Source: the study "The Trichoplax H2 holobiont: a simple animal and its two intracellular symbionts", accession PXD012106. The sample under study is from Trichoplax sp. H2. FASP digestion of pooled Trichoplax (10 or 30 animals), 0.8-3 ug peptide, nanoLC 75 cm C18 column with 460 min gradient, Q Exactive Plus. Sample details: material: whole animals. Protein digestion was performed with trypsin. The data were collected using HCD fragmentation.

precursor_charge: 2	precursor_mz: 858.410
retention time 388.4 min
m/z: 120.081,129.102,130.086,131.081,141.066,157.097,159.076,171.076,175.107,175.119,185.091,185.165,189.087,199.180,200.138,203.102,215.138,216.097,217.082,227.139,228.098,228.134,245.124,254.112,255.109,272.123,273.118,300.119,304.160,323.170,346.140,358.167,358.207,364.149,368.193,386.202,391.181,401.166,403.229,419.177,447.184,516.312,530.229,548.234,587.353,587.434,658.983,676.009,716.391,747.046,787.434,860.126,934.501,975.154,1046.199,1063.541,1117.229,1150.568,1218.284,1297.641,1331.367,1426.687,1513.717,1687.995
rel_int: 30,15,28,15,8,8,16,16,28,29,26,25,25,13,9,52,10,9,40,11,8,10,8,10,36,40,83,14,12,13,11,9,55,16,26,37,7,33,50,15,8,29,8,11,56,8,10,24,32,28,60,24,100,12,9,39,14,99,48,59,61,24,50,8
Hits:
1. TTSEFSEFAEAIVER (prob. 0.99)
Calculated mass: 1714.8050 Da | Explained intensity: 59% | From protein: Eukaryotic translation initiation factor 3 subunit J (TRIADDRAFT_54369, B3RRU4) | Precursor neutral mass: 1714.805 Da | Order taken from the database: none
Fragment matches:
- 120.081: immonium F
- 171.076: int(TS-H2O)
- 175.107: a2
- 175.119: y1
- 185.091: b2-H2O
- 189.087: int(TS)
- 203.102: b2
- 217.082: int(SE)
- 272.123: b3-H2O
- 304.160: y2
- 346.140: int(SEF-H2O)
- 364.149: int(SEF)
- 386.202: y3-NH3
- 391.181: a4
- 401.166: b4-H2O
- 403.229: y3
- 419.177: b4
- 516.312: y4
- 548.234: b5-H2O
- 587.353: y5
- 716.391: y6
- 787.434: y7
- 934.501: y8
- 1063.541: y9
- 1150.568: y10
- 1297.641: y11
- 1426.687: y12
- 1513.717: y13